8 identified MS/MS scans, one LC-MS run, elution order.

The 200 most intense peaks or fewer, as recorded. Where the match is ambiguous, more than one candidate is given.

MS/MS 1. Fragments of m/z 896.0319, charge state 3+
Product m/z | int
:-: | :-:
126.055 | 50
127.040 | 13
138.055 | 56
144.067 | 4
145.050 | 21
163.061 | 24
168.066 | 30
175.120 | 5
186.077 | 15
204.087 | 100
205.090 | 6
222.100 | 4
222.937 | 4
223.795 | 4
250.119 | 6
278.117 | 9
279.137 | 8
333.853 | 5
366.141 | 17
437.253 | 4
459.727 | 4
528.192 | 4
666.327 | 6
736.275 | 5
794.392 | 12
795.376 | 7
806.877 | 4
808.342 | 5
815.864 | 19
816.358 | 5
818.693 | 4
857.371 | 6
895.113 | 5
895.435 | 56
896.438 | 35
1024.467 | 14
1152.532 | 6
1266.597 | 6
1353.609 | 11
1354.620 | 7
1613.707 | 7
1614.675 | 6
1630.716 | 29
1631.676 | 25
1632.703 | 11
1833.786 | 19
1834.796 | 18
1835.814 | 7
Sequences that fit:
1. N[+1054.3700]YSNQETGANDYVR via the M+1 peak (probable)
Fragment annotation: 138.06 -> HexNAc fragment | 144.07 -> HexNAc fragment | 168.07 -> HexNAc-2H2O | 175.12 -> y1 | 186.08 -> HexNAc-H2O | 204.09 -> HexNAc | 205.09 -> HexNAc iso1 | 250.12 -> a2 | 278.12 -> b2 | 366.14 -> HexHexNAc | 437.25 -> y3 | 528.19 -> Hex2HexNAc | 666.33 -> y5 | 794.39 -> y7 | 815.86 -> Y0++ | 1024.47 -> y9 | 1152.53 -> y10 | 1353.61 -> y12 | 1354.62 -> y12 iso1 | 1630.72 -> Y0 | 1833.79 -> Y1 | 1834.80 -> Y1 iso1 | 1835.81 -> Y1 iso2

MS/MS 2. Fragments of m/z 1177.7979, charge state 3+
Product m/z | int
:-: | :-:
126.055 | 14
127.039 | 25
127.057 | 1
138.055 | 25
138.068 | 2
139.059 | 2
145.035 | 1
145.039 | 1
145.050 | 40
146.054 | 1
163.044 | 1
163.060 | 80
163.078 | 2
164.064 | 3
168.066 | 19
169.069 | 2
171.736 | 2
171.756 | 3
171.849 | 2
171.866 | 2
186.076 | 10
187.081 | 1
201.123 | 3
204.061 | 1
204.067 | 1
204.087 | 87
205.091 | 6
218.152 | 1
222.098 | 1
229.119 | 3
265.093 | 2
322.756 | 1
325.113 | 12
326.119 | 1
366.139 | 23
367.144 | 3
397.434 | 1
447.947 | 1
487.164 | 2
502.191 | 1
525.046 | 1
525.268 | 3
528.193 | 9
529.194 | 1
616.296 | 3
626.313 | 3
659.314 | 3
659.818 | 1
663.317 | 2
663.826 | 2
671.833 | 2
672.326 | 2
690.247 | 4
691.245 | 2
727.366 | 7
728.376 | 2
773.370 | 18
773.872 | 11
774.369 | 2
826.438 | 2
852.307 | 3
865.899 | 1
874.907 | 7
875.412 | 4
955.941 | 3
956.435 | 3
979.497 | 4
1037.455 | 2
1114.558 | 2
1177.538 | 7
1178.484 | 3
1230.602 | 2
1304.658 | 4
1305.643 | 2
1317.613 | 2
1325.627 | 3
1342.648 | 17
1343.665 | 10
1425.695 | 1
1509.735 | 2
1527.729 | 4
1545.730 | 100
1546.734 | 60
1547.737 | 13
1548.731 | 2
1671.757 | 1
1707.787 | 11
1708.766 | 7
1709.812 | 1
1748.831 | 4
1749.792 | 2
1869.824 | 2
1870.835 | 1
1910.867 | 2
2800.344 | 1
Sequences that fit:
1. DLSSN[+2188.7398]VTTGSYAK (probable)
Fragment annotation: 138.06 -> HexNAc fragment | 139.06 -> HexNAc fragment iso1 | 168.07 -> HexNAc-2H2O | 169.07 -> HexNAc-2H2O iso1 | 186.08 -> HexNAc-H2O | 187.08 -> HexNAc-H2O iso1 | 201.12 -> a2 | 204.09 -> HexNAc | 205.09 -> HexNAc iso1 | 218.15 -> y2 | 229.12 -> b2 | 366.14 -> HexHexNAc | 367.14 -> HexHexNAc iso1 | 525.27 -> y5 | 528.19 -> Hex2HexNAc | 529.19 -> Hex2HexNAc iso1 | 616.30 -> b6 | 626.31 -> y6 | 671.83 -> Y0++ | 727.37 -> y7 | 773.37 -> Y1++ | 773.87 -> Y1++ iso1 | 774.37 -> Y1++ iso2 | 826.44 -> y8 | 874.91 -> Y2++ | 875.41 -> Y2++ iso1 | 955.94 -> Y3++ | 956.44 -> Y3++ iso1 | 1114.56 -> y11 | 1342.65 -> Y0 | 1545.73 -> Y1 | 1546.73 -> Y1 iso1 | 1547.74 -> Y1 iso2 | 1548.73 -> Y1 iso3 | 1748.83 -> Y2 | 1910.87 -> Y3

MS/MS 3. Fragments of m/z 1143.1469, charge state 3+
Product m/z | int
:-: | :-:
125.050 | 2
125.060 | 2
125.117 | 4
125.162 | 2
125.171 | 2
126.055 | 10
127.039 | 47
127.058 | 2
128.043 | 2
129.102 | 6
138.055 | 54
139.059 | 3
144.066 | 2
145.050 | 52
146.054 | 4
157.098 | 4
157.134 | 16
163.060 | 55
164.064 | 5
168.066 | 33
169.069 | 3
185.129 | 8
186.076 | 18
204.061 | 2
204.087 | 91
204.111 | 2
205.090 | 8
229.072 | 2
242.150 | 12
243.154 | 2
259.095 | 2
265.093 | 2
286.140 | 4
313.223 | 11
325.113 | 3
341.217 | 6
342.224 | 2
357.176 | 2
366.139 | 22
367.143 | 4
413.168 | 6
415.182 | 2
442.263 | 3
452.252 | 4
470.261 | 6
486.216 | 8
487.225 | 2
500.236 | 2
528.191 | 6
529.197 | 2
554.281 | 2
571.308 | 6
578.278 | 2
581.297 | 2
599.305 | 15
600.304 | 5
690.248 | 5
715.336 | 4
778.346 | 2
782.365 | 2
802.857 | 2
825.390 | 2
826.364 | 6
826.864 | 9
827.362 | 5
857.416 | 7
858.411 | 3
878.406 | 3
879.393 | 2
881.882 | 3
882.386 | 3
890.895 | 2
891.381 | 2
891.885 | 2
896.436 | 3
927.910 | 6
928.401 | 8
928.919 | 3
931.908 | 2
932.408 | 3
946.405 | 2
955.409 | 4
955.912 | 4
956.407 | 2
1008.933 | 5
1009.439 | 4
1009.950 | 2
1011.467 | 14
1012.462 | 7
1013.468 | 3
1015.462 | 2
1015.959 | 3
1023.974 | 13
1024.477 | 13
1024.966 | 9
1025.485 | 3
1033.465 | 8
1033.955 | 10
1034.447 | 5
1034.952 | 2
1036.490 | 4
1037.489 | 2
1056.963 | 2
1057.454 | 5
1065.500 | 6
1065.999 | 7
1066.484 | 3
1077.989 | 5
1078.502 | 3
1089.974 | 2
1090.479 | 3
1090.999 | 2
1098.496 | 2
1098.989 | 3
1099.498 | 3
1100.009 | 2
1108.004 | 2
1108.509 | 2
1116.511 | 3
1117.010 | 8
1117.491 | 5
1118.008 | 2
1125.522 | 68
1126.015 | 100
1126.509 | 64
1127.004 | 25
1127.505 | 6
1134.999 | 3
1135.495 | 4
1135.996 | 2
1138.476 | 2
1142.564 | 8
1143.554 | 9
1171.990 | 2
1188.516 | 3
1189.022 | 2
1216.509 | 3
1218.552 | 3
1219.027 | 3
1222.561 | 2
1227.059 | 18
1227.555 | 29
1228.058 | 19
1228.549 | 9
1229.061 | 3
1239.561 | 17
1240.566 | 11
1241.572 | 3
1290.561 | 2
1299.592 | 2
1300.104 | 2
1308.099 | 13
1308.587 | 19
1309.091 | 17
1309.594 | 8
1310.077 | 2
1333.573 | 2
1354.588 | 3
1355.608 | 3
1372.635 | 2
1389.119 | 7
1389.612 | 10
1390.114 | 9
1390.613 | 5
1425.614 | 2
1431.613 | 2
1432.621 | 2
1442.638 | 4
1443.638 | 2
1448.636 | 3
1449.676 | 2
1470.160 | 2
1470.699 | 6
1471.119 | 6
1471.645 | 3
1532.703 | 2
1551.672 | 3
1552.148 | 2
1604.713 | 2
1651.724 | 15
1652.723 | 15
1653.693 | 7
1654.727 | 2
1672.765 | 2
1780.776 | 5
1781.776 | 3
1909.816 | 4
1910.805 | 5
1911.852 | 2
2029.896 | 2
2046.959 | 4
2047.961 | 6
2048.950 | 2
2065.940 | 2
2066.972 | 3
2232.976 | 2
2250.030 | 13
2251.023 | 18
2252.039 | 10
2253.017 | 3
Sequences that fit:
1. AIGVEEPEADPTYYHNN[+1378.4757]K via the M+2 peak (probable)
Fragment annotation: 129.10 -> y1-H2O | 138.06 -> HexNAc fragment | 139.06 -> HexNAc fragment iso1 | 144.07 -> HexNAc fragment | 157.10 -> internal GV | 157.13 -> a2 | 168.07 -> HexNAc-2H2O | 169.07 -> HexNAc-2H2O iso1 | 185.13 -> b2 | 186.08 -> HexNAc-H2O | 204.09 -> HexNAc | 205.09 -> HexNAc iso1 | 242.15 -> b3 | 243.15 -> b3 iso1 | 259.10 -> internal EE | 286.14 -> internal GVE | 313.22 -> a4 | 341.22 -> b4 | 342.22 -> b4 iso1 | 366.14 -> HexHexNAc | 367.14 -> HexHexNAc iso1 | 413.17 -> internal PEAD | 415.18 -> internal GVEE | 442.26 -> a5 | 452.25 -> b5-H2O | 470.26 -> b5 | 528.19 -> Hex2HexNAc | 529.20 -> Hex2HexNAc iso1 | 571.31 -> a6 | 581.30 -> b6-H2O | 599.31 -> b6 | 600.30 -> b6 iso1 | 896.44 -> b9 | 931.91 -> y16++ | 932.41 -> y16++ iso1 | 1011.47 -> b10 | 1012.46 -> b10 iso1 | 1013.47 -> b10 iso2 | 1023.97 -> Y0++ | 1024.48 -> Y0++ iso1 | 1036.49 -> y8 | 1037.49 -> y8 iso1 | 1125.52 -> Y1++ | 1126.02 -> Y1++ iso1 | 1126.51 -> Y1++ iso2 | 1127.00 -> Y1++ iso3 | 1227.06 -> Y2++ | 1227.56 -> Y2++ iso1 | 1228.06 -> Y2++ iso2 | 1228.55 -> Y2++ iso3 | 1308.10 -> Y3++ | 1389.12 -> Y4++ | 1389.61 -> Y4++ iso1 | 1390.11 -> Y4++ iso2 | 1390.61 -> Y4++ iso3 | 1431.61 -> y12-NH3 | 1432.62 -> y12-NH3 iso1 | 1448.64 -> y12 | 1470.16 -> Y5++ | 1654.73 -> b15-H2O | 2046.96 -> Y0 | 2047.96 -> Y0 iso1 | 2048.95 -> Y0 iso2 | 2250.03 -> Y1 | 2251.02 -> Y1 iso1 | 2252.04 -> Y1 iso2

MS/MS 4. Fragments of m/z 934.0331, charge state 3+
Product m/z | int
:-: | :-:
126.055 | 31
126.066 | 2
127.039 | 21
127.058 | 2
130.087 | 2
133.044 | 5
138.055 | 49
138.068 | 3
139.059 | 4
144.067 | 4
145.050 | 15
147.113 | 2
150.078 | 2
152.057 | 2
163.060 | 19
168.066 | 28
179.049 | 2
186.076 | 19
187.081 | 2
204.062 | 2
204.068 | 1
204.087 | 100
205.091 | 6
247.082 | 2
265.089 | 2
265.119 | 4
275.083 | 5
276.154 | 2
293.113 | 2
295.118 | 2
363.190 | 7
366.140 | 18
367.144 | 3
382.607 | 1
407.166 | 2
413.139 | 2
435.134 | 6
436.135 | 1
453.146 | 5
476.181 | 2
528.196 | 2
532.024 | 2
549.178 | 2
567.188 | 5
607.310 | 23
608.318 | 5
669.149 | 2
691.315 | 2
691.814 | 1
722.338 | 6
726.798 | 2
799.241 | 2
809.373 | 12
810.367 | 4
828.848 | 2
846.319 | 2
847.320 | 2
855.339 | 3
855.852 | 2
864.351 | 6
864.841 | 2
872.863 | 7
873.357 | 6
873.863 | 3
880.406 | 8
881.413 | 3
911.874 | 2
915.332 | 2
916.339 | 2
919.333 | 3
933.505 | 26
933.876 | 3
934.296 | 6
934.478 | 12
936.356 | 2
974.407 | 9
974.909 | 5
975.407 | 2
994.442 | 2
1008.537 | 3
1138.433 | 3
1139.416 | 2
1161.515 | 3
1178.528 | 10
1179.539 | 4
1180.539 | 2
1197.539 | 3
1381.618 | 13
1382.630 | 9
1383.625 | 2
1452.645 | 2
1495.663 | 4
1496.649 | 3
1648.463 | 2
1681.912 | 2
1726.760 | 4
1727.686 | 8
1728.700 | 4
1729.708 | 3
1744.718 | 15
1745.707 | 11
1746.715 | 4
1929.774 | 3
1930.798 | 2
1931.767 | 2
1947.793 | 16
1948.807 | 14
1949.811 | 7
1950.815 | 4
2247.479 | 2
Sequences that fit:
1. EYC[+57.0215]NPSN[+1054.3700]ASDPFSEK via the M+1 peak (probable)
Fragment annotation: 130.09 -> y1-NH3 | 133.04 -> C(cam) immonium | 138.06 -> HexNAc fragment | 139.06 -> HexNAc fragment iso1 | 144.07 -> HexNAc fragment | 147.11 -> y1 | 168.07 -> HexNAc-2H2O | 186.08 -> HexNAc-H2O | 187.08 -> HexNAc-H2O iso1 | 204.09 -> HexNAc | 205.09 -> HexNAc iso1 | 265.12 -> a2 | 275.08 -> internal C[+57.0215]N | 276.15 -> y2 | 293.11 -> b2 | 363.19 -> y3 | 366.14 -> HexHexNAc | 367.14 -> HexHexNAc iso1 | 435.13 -> b3-H2O | 436.14 -> b3-H2O iso1 | 453.15 -> b3 | 528.20 -> Hex2HexNAc | 549.18 -> b4-H2O | 567.19 -> b4 | 607.31 -> y5 | 608.32 -> y5 iso1 | 722.34 -> y6 | 726.80 -> y13++ | 809.37 -> y7 | 847.32 -> b7-H2O | 872.86 -> Y0++ | 873.36 -> Y0++ iso1 | 873.86 -> Y0++ iso2 | 880.41 -> y8 | 881.41 -> y8 iso1 | 919.33 -> b8-NH3 | 936.36 -> b8 | 974.41 -> Y1++ | 974.91 -> Y1++ iso1 | 975.41 -> Y1++ iso2 | 994.44 -> y9 | 1138.43 -> b10 | 1161.52 -> y11-NH3 | 1178.53 -> y11 | 1179.54 -> y11 iso1 | 1180.54 -> y11 iso2 | 1744.72 -> Y0 | 1947.79 -> Y1 | 1948.81 -> Y1 iso1 | 1949.81 -> Y1 iso2 | 1950.82 -> Y1 iso3

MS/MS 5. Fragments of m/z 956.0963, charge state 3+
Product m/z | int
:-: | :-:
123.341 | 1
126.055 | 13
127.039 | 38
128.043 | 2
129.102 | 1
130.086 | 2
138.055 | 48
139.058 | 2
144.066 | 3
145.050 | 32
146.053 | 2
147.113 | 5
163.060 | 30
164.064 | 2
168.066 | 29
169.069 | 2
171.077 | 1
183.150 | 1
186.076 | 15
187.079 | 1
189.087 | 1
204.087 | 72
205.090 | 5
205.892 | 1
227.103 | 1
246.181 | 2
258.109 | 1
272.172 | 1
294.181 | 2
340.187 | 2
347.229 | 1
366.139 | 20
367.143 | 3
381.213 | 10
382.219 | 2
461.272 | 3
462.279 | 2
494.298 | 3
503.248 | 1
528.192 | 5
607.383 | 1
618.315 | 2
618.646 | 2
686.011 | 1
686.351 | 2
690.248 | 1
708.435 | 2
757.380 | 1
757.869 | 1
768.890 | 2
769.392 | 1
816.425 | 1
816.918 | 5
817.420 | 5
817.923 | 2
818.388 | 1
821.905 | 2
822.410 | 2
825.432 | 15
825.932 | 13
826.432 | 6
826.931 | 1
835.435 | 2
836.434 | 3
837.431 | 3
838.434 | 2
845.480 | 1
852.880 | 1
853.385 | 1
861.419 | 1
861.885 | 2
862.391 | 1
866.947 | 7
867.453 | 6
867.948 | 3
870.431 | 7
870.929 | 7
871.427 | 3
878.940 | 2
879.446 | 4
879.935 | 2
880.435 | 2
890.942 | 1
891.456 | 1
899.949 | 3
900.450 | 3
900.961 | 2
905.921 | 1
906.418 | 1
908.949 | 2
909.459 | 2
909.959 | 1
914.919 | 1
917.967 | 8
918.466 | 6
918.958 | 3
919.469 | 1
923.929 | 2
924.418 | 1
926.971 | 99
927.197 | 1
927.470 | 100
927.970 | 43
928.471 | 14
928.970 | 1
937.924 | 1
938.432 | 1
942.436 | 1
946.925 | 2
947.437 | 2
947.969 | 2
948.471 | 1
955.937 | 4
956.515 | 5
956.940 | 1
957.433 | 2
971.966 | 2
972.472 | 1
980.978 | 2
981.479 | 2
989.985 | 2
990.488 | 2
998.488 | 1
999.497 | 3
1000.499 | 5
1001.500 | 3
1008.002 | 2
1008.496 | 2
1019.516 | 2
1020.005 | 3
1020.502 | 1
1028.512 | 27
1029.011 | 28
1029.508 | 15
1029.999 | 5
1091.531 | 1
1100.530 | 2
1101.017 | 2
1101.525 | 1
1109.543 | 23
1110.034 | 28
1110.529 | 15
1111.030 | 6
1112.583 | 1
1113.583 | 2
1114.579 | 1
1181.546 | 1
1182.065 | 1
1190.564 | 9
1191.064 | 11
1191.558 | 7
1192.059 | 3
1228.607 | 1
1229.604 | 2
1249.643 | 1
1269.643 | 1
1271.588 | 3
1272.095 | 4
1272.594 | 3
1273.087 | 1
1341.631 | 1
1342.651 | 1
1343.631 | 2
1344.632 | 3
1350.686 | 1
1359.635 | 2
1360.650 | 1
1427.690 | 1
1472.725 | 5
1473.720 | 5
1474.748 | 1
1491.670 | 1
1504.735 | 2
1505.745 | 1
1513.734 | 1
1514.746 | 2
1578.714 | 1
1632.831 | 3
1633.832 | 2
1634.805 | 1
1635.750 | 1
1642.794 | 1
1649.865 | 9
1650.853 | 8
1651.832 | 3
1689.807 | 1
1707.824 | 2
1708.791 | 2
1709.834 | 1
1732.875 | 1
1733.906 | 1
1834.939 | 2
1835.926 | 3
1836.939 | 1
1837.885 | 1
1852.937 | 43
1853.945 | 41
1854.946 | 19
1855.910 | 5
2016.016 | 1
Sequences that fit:
1. LPEYTSN[+1216.4229]HTLISFK (probable)
Fragment annotation: 129.10 -> y1-H2O | 130.09 -> y1-NH3 | 138.06 -> HexNAc fragment | 139.06 -> HexNAc fragment iso1 | 144.07 -> HexNAc fragment | 147.11 -> y1 | 168.07 -> HexNAc-2H2O | 169.07 -> HexNAc-2H2O iso1 | 171.08 -> internal TS-H2O | 183.15 -> a2 | 186.08 -> HexNAc-H2O | 187.08 -> HexNAc-H2O iso1 | 189.09 -> internal TS | 204.09 -> HexNAc | 205.09 -> HexNAc iso1 | 227.10 -> internal PE | 294.18 -> y2 | 340.19 -> b3 | 366.14 -> HexHexNAc | 367.14 -> HexHexNAc iso1 | 381.21 -> y3 | 382.22 -> y3 iso1 | 494.30 -> y4 | 528.19 -> Hex2HexNAc | 607.38 -> y5 | 618.32 -> Y1+++ | 618.65 -> Y1+++ iso1 | 686.01 -> Y2+++ | 686.35 -> Y2+++ iso1 | 708.44 -> y6 | 768.89 -> y13++ | 769.39 -> y13++ iso1 | 825.43 -> Y0++ | 825.93 -> Y0++ iso1 | 826.43 -> Y0++ iso2 | 826.93 -> Y0++ iso3 | 845.48 -> y7 | 926.97 -> Y1++ | 927.47 -> Y1++ iso1 | 927.97 -> Y1++ iso2 | 928.47 -> Y1++ iso3 | 1028.51 -> Y2++ | 1029.01 -> Y2++ iso1 | 1029.51 -> Y2++ iso2 | 1109.54 -> Y3++ | 1190.56 -> Y4++ | 1191.06 -> Y4++ iso1 | 1191.56 -> Y4++ iso2 | 1192.06 -> Y4++ iso3 | 1269.64 -> b11 | 1271.59 -> Y5++ | 1272.10 -> Y5++ iso1 | 1272.59 -> Y5++ iso2 | 1273.09 -> Y5++ iso3 | 1649.87 -> Y0 | 1852.94 -> Y1 | 1853.95 -> Y1 iso1 | 1854.95 -> Y1 iso2

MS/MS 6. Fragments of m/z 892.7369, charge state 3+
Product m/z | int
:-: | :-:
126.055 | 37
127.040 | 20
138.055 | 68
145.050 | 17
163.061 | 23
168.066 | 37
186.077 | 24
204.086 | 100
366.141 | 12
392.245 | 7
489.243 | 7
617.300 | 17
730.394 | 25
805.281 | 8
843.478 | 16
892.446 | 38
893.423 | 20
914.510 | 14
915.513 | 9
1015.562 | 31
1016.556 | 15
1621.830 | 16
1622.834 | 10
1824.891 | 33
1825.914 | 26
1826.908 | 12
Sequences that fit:
1. EYSN[+1054.3700]ITAILQEQGR (probable)
Fragment annotation: 138.06 -> HexNAc fragment | 168.07 -> HexNAc-2H2O | 186.08 -> HexNAc-H2O | 204.09 -> HexNAc | 366.14 -> HexHexNAc | 489.24 -> y4 | 617.30 -> y5 | 730.39 -> y6 | 843.48 -> y7 | 914.51 -> y8 | 915.51 -> y8 iso1 | 1015.56 -> y9 | 1621.83 -> Y0 | 1622.83 -> Y0 iso1 | 1824.89 -> Y1

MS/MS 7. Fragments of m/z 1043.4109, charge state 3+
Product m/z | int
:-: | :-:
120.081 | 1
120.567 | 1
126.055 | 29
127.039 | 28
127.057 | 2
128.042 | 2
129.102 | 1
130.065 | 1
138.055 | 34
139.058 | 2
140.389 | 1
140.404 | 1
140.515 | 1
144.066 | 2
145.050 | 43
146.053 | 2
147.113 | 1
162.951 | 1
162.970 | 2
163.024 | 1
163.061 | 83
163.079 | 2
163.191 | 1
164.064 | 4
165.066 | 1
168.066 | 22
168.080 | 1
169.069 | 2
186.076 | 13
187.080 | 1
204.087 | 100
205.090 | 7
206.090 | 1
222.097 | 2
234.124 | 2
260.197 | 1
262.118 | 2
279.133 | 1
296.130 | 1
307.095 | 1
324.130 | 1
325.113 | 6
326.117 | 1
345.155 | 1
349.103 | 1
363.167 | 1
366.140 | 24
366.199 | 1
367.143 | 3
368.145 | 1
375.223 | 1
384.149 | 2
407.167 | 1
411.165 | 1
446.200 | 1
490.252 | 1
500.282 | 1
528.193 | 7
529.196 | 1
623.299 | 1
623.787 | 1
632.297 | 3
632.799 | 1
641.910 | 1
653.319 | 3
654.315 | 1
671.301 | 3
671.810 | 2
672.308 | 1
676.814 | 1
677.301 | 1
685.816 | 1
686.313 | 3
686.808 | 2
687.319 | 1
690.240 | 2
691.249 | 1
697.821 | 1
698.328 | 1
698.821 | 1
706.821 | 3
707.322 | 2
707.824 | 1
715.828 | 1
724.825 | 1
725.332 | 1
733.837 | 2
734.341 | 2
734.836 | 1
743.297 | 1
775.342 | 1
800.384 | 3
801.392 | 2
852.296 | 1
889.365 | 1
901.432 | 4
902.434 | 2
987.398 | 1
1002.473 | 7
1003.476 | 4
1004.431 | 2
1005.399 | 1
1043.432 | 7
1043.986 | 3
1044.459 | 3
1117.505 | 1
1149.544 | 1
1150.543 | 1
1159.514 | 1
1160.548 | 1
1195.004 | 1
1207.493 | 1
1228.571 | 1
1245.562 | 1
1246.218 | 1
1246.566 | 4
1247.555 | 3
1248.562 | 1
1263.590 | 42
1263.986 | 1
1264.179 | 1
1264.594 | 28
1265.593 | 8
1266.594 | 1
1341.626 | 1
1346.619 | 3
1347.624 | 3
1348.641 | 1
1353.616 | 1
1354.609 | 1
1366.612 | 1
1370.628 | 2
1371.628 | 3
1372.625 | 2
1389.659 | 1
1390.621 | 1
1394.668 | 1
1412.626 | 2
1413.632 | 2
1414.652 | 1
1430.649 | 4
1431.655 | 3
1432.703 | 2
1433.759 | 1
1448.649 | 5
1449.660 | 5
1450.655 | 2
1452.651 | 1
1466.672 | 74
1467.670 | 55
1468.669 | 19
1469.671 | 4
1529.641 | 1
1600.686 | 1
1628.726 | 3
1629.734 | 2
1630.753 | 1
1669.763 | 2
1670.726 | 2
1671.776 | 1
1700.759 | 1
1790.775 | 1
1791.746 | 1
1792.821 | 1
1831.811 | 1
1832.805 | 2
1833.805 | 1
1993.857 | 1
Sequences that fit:
1. N[+1864.6342]FTTFYDDLK (probable)
Fragment annotation: 129.10 -> y1-H2O | 138.06 -> HexNAc fragment | 139.06 -> HexNAc fragment iso1 | 144.07 -> HexNAc fragment | 147.11 -> y1 | 168.07 -> HexNAc-2H2O | 169.07 -> HexNAc-2H2O iso1 | 186.08 -> HexNAc-H2O | 187.08 -> HexNAc-H2O iso1 | 204.09 -> HexNAc | 205.09 -> HexNAc iso1 | 234.12 -> a2 | 262.12 -> b2 | 366.14 -> HexHexNAc | 367.14 -> HexHexNAc iso1 | 368.15 -> HexHexNAc iso2 | 490.25 -> y4 | 528.19 -> Hex2HexNAc | 529.20 -> Hex2HexNAc iso1 | 632.30 -> Y0++ | 632.80 -> Y0++ iso1 | 653.32 -> y5 | 733.84 -> Y1++ | 734.34 -> Y1++ iso1 | 734.84 -> Y1++ iso2 | 800.38 -> y6 | 801.39 -> y6 iso1 | 901.43 -> y7 | 902.43 -> y7 iso1 | 1002.47 -> y8 | 1003.48 -> y8 iso1 | 1149.54 -> y9 | 1150.54 -> y9 iso1 | 1263.59 -> Y0 | 1264.59 -> Y0 iso1 | 1265.59 -> Y0 iso2 | 1266.59 -> Y0 iso3 | 1466.67 -> Y1 | 1467.67 -> Y1 iso1 | 1468.67 -> Y1 iso2 | 1469.67 -> Y1 iso3 | 1669.76 -> Y2

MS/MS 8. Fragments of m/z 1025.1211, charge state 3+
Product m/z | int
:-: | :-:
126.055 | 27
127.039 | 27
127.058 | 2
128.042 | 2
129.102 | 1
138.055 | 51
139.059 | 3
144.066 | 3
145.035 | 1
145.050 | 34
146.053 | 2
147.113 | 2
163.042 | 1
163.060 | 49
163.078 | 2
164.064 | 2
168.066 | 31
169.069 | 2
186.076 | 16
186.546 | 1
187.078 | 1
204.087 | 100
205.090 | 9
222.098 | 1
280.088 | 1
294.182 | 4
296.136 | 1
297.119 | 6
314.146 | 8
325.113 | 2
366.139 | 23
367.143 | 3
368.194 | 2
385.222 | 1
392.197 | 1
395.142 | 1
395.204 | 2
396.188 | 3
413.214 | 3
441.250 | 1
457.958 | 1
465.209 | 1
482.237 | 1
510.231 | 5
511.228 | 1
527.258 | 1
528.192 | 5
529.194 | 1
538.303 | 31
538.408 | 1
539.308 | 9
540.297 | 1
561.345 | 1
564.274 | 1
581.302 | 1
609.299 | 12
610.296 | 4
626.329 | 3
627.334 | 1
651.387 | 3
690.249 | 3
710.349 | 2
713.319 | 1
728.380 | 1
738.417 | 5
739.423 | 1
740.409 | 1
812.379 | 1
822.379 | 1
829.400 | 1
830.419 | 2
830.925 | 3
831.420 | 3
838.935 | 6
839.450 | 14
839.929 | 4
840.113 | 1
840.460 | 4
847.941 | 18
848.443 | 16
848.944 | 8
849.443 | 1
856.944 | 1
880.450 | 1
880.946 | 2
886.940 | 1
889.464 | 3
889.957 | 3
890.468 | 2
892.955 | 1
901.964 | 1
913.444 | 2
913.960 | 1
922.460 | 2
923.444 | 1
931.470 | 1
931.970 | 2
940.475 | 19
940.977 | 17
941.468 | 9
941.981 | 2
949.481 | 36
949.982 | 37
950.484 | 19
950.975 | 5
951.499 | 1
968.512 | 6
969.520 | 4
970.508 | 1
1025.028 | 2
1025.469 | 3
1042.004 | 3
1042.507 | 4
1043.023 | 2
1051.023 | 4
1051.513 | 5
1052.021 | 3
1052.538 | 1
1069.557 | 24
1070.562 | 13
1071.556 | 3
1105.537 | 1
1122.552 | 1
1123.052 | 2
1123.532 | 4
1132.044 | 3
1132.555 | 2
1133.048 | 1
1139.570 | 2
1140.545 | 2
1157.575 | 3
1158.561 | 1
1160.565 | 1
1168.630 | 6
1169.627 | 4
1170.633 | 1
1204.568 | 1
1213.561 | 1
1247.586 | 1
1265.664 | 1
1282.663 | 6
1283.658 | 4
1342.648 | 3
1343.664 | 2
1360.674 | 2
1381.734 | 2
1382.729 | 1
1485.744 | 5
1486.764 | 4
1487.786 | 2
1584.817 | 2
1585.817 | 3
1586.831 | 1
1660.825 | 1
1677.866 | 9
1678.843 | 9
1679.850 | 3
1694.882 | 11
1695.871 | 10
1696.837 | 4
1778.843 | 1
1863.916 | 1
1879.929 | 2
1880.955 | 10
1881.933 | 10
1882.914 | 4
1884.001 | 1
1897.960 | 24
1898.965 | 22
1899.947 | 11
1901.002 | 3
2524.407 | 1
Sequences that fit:
1. QGQVN[+1378.4757]VTETSLPFFK (probable)
Fragment annotation: 129.10 -> y1-H2O | 138.06 -> HexNAc fragment | 139.06 -> HexNAc fragment iso1 | 144.07 -> HexNAc fragment | 147.11 -> y1 | 168.07 -> HexNAc-2H2O | 169.07 -> HexNAc-2H2O iso1 | 186.08 -> HexNAc-H2O | 187.08 -> HexNAc-H2O iso1 | 204.09 -> HexNAc | 205.09 -> HexNAc iso1 | 294.18 -> y2 | 296.14 -> b3-H2O | 297.12 -> b3-NH3 | 314.15 -> b3 | 366.14 -> HexHexNAc | 367.14 -> HexHexNAc iso1 | 385.22 -> a4 | 392.20 -> internal PFF | 395.20 -> b4-H2O | 396.19 -> b4-NH3 | 413.21 -> b4 | 510.23 -> b5-NH3 | 527.26 -> b5 | 528.19 -> Hex2HexNAc | 529.19 -> Hex2HexNAc iso1 | 538.30 -> y4 | 539.31 -> y4 iso1 | 609.30 -> b6-NH3 | 626.33 -> b6 | 627.33 -> b6 iso1 | 651.39 -> y5 | 710.35 -> b7-NH3 | 738.42 -> y6 | 739.42 -> y6 iso1 | 847.94 -> Y0++ | 848.44 -> Y0++ iso1 | 848.94 -> Y0++ iso2 | 849.44 -> Y0++ iso3 | 949.48 -> Y1++ | 949.98 -> Y1++ iso1 | 950.48 -> Y1++ iso2 | 968.51 -> y8 | 969.52 -> y8 iso1 | 1051.02 -> Y2++ | 1069.56 -> y9 | 1070.56 -> y9 iso1 | 1132.04 -> Y3++ | 1132.56 -> Y3++ iso1 | 1133.05 -> Y3++ iso2 | 1139.57 -> b11-H2O | 1140.55 -> b11-NH3 | 1157.58 -> b11 | 1168.63 -> y10 | 1169.63 -> y10 iso1 | 1170.63 -> y10 iso2 | 1282.66 -> y11 | 1283.66 -> y11 iso1 | 1381.73 -> y12 | 1382.73 -> y12 iso1 | 1694.88 -> Y0 | 1695.87 -> Y0 iso1 | 1897.96 -> Y1 | 1898.97 -> Y1 iso1

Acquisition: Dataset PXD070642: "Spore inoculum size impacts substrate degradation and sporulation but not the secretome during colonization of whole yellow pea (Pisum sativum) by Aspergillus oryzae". Species listed for the study: Lathyrus oleraceus and Aspergillus oryzae RIB40. Aqueous extracts of colonized peas; SDC lysis, TCEP/CAA reduction-alkylation, Lys-C/trypsin digestion, C18 cleanup; nanoLC C18 85 min gradient, Orbitrap Exploris 480 DDA HCD, technical triplicates. Sample conditions: material: aqueous extract of colonized pea; time: 7 days; medium: whole yellow pea (solid-state fermentation). Enzymatic digestion was performed using trypsin. Data acquired on Orbitrap Exploris 480.